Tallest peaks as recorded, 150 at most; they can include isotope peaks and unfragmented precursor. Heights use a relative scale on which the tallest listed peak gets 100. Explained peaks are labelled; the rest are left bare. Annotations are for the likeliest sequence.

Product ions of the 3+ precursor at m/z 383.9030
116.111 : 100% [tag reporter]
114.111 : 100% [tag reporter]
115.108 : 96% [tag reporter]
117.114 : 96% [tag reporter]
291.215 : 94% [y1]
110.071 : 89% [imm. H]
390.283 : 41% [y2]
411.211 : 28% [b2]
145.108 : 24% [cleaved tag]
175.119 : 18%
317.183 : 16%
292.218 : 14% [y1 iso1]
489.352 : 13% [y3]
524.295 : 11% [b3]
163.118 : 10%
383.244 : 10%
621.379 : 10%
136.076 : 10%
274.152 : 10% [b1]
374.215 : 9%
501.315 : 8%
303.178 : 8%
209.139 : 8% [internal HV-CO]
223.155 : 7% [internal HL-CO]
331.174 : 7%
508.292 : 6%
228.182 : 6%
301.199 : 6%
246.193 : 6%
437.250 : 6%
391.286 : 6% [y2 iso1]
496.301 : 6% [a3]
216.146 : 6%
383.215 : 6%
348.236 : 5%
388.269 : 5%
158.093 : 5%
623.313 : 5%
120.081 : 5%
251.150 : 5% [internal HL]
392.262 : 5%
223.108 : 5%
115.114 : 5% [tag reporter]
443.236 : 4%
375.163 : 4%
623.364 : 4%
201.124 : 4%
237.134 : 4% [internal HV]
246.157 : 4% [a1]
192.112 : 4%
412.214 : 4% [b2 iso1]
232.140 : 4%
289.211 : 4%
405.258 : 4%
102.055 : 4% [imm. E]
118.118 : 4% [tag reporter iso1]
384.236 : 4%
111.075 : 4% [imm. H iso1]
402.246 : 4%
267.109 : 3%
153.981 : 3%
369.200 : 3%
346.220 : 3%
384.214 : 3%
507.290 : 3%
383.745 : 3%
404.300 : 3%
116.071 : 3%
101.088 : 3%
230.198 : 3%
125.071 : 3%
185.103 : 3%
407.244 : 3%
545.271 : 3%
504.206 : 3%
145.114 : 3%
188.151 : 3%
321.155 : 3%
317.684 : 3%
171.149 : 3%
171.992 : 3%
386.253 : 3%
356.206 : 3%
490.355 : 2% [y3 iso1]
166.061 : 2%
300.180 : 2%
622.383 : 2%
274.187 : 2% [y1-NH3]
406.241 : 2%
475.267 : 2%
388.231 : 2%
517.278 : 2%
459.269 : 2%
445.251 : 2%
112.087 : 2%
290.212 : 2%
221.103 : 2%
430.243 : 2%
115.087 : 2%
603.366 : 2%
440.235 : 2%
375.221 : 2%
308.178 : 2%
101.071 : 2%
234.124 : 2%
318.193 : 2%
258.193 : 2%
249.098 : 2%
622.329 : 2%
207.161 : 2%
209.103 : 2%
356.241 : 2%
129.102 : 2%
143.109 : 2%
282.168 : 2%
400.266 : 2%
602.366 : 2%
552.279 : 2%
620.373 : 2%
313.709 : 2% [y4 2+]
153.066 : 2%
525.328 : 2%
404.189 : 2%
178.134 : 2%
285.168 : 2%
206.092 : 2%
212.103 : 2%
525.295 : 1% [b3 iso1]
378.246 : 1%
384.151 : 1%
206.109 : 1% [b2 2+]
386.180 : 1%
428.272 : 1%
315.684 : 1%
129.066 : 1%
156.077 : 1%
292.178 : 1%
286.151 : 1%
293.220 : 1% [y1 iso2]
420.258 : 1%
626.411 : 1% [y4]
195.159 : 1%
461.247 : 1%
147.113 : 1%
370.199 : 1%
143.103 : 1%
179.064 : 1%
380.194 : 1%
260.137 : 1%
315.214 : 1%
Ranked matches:
#1 (+144.10)-EHLHVVK(+144.10) - secure, 99%
Modified residues: an iTRAQ 4-plex tag on the N-terminus and an iTRAQ 4-plex tag on K7 | Precursor mass error: -3.3 ppm | Matched intensity: 66% | Backbone bonds with an ion: 6 of 6 | Measured neutral mass: 1148.687 Da

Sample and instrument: Sampled organism(s): Mus musculus. Recorded for this sample: material: sperm; itraq mix: Cmtm4 knockout and wild type. The sample was digested using trypsin. The peptides were measured on Q Exactive.